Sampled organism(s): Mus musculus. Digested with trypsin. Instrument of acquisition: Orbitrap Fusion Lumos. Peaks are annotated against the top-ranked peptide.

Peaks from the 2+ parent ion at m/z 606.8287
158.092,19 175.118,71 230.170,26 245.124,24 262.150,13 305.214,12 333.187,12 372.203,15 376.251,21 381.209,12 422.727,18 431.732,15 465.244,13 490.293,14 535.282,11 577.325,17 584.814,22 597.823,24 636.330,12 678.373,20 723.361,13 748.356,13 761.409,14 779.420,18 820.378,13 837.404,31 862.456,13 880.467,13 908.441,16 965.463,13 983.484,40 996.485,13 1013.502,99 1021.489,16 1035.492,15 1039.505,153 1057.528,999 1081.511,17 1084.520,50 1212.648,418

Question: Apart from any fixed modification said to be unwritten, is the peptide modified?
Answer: Yes. Modification(s): a TMTpro tag on the N-terminus.

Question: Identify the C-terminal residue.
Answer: Arginine [R].

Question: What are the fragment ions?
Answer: 175.118 -> y1 +R; 262.150 -> y2 +S; 333.187 -> y3 +A; 535.282 -> y5 +TT; 636.330 -> y6 +T; 723.361 -> y7 +S; 837.404 -> y8 +N; 376.251 -> b1 +[TMTpro]-A; 490.293 -> b2 +N; 577.325 -> b3 +S; 678.373 -> b4 +T; 779.420 -> b5 +T; 880.467 -> b6 +T; 158.092 -> y1-NH3; 245.124 -> y2-NH3; 820.378 -> y8-NH3; 761.409 -> b5-H2O; 862.456 -> b6-H2O; 597.823 -> precursor-H2O^2; 1212.648 -> precursor; 305.214 -> tag ion

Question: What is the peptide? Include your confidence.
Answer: [TMTpro]-ANSTTTASR (firm)

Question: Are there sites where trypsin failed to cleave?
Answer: Count: 0.

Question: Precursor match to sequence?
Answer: A theoretical m/z of 606.8288 puts the error at -0.2 ppm.